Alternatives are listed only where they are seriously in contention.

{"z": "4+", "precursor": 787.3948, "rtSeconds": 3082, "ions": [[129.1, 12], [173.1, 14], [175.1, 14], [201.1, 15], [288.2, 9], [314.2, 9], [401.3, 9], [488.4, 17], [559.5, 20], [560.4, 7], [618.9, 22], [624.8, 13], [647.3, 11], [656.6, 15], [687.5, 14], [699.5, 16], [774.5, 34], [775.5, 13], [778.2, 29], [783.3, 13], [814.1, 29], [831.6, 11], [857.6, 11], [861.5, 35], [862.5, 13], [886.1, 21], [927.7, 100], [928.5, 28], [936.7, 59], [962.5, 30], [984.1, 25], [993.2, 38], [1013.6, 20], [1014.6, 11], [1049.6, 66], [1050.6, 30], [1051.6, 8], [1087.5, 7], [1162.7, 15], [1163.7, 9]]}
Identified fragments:
175.1 y1
288.2 y2
401.3 y3
488.4 y4
559.5 y5
687.5 y6
774.5 y7
861.5 y8
962.5 y9
1049.6 y10
1162.7 y11
201.1 b2
314.2 b3
814.1 b15^2+
857.6 b16^2+
886.1 b17^2+
936.7 b18^2+
993.2 b19^2+
927.7 b18-H2O^2+
984.1 b19-H2O^2+
173.1 a2
624.8 b18^3+ or b11-H2O^2+
560.4 y5 iso1
775.5 y7 iso1
862.5 y8 iso1
1050.6 y10 iso1
1163.7 y11 iso1
Putative peptide: SLLTQKPHCEETGSDSGTLLSTSSQASLLR (0.99)
PTMs: none; Elemental formula: C130H220N38O50S; Precursor error: -1.9 ppm; Matched intensity: 77%; Organism: Mus musculus; Precursor neutral mass: 3145.550 Da; Stretches of unproven order: S1-L2, T4-D15

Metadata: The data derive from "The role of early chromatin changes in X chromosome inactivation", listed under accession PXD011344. The specimen is from Mus musculus. Sample conditions: strain: TX1072 female embryonic stem cell line or derived clone; material: embryonic stem cell nuclear extract; extract: anti-FLAG immunoprecipitation, on-bead digest. The protease used was trypsin. Instrument used: Orbitrap Fusion. Fragmentation used: HCD. Low-resolution MS/MS; allow 0.5 m/z on fragment masses.